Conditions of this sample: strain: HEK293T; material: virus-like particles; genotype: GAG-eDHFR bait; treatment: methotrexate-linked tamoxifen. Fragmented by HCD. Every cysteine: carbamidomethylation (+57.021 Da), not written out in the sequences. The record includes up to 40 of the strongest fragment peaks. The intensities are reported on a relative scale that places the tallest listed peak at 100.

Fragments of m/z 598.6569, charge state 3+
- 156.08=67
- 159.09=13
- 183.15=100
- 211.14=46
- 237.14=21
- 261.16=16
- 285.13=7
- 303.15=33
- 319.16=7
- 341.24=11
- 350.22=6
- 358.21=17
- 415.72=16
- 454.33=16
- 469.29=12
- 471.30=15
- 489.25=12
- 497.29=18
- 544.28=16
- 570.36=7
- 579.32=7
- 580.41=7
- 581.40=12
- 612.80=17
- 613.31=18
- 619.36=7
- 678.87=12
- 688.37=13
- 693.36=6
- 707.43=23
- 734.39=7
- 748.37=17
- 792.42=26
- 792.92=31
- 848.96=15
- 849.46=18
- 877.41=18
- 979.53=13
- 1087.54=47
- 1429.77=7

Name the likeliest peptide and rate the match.
PLFLVHPIEGSTTVFH
How sure: 99%

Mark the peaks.
156.08 y1 | 303.15 y2 | 748.37 y7 | 877.41 y8 | 1087.54 y10 | 544.28 y10^2+ | 612.80 y11^2+ | 792.42 y14^2+ | 848.96 y15^2+ | 211.14 b2 | 358.21 b3 | 471.30 b4 | 570.36 b5 | 707.43 b6 | 285.13 y2-18 | 183.15 a2 | 237.14 int. VH | 261.16 int. LF | 350.22 int. LVH | 497.29 int. FLVH | 613.31 y11^2+ isotope | 792.92 y14^2+ isotope | 849.46 y15^2+ isotope

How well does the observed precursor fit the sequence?
Since the calculated m/z is 598.6577, the error works out to -1.3 ppm.

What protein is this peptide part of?
Fatty acid synthase (FASN, P49327), residues 2243 to 2258.